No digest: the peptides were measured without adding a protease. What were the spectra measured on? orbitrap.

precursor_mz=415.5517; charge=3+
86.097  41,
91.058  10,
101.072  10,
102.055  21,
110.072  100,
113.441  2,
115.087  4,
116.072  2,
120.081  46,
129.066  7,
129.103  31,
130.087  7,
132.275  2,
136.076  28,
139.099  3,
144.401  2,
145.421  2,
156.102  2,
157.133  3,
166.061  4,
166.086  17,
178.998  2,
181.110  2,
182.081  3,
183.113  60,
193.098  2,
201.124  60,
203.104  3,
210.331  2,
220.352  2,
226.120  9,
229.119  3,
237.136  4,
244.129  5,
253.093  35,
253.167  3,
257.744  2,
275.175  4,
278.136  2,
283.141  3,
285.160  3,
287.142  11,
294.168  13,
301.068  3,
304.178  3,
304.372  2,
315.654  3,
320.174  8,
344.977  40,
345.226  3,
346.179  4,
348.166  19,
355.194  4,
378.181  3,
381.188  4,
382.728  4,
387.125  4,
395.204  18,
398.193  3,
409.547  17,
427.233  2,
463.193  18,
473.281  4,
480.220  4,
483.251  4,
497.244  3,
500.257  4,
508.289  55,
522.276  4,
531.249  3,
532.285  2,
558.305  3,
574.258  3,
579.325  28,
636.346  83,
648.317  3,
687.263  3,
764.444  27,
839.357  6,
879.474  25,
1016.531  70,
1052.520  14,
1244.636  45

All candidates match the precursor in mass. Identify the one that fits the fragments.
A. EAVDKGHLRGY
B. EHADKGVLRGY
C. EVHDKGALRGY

Candidate C. b and y ions matched: 5 for A, 6 for B and 12 for C.

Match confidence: confident, 99%
Peak labels: 86.097 -> L/I immonium | 101.072 -> int. GA-CO | 102.055 -> a1 | 110.072 -> H immonium | 129.066 -> int. GA | 136.076 -> Y immonium | 182.081 -> y1 | 201.124 -> a2 | 229.119 -> b2 | 237.136 -> int. VH | 244.129 -> int. DK | 253.093 -> int. HD | 348.166 -> b3-H2O | 378.181 -> y3-NH3 | 381.188 -> int. HDK | 382.728 -> y7²⁺ | 395.204 -> y3 | 409.547 -> precursor-H2O³⁺ | 463.193 -> b4-H2O | 500.257 -> y9-NH3²⁺ | 508.289 -> y4 | 532.285 -> b10²⁺ | 558.305 -> y10²⁺ | 579.325 -> y5 | 636.346 -> y6 | 648.317 -> b6-H2O | 764.444 -> y7 | 879.474 -> y8 | 1016.531 -> y9 | 1244.636 -> precursor